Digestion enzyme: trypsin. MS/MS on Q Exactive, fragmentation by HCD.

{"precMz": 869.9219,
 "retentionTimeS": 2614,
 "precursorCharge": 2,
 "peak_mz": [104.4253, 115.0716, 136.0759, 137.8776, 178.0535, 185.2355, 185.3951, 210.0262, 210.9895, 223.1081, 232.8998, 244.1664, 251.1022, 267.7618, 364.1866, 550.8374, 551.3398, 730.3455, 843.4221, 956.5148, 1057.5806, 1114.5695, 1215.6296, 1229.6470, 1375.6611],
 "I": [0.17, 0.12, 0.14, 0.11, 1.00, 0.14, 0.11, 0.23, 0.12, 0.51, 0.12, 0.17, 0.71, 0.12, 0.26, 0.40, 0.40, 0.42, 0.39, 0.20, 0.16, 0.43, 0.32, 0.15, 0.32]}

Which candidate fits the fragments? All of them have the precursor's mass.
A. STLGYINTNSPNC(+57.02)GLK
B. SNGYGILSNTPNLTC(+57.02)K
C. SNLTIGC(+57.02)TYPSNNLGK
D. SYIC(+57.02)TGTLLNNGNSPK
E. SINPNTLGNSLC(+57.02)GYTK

Answer: D

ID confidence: 99%
Fragment assignments: 244.1664 y(2) +PK, 730.3455 y(7), 843.4221 y(8) +L, 956.5148 y(9) +L, 1215.6296 y(12) +TGT, 1375.6611 y(13) +C(+57.02), 251.1022 b(2) +SY, 364.1866 b(3) +I, 223.1081 a(2), 136.0759 immonium Y